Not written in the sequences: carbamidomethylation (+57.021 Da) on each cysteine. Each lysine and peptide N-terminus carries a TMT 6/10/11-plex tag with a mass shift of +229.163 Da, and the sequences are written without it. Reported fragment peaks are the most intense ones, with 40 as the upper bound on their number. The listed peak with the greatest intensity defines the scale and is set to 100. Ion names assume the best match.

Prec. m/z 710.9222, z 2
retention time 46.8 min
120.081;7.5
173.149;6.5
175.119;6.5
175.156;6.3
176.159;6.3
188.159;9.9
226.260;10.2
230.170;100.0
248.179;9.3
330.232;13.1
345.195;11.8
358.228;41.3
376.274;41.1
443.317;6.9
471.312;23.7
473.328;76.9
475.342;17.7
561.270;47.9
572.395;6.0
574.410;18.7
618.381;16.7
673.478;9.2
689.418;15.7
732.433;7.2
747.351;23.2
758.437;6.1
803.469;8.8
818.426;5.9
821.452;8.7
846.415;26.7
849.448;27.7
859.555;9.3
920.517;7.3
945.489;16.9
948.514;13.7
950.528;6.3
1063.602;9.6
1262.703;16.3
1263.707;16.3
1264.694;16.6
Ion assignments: y1 +K at 376.274 | y2 +P at 473.328 | y3 +V at 572.395 | y4 +C at 732.433 | y5 +A at 803.469 | y6 +F at 950.528 | b1 +Q at 358.228 | b2 +L at 471.312 | b3 +F at 618.381 | b4 +A at 689.418 | b5 +C at 849.448 | b6 +V at 948.514 | a1 at 330.232 | a2 at 443.317 | a5 at 821.452 | a6 at 920.517 | imm. F at 120.081 | whole tag at 230.170
Sequences that fit: {"QLFACVPK": 0.99}
PTMs: only the fixed ones; Chemical formula: C60[13C]8H111N13[15N]2O15S; Calculated mass: 1419.8314 Da; Matched intensity: 58%; Bond coverage: 7 of 7; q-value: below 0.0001; Protein: Ankyrin repeat and KH domain-containing protein 1 (ANKHD1, Q8IWZ3); Position in protein: 1961-1968

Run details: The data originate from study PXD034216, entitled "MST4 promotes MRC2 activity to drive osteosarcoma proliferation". Source organism: Homo sapiens. Digestion of the proteins employed trypsin. Acquisition details: instrument Orbitrap Fusion, fragmentation HCD.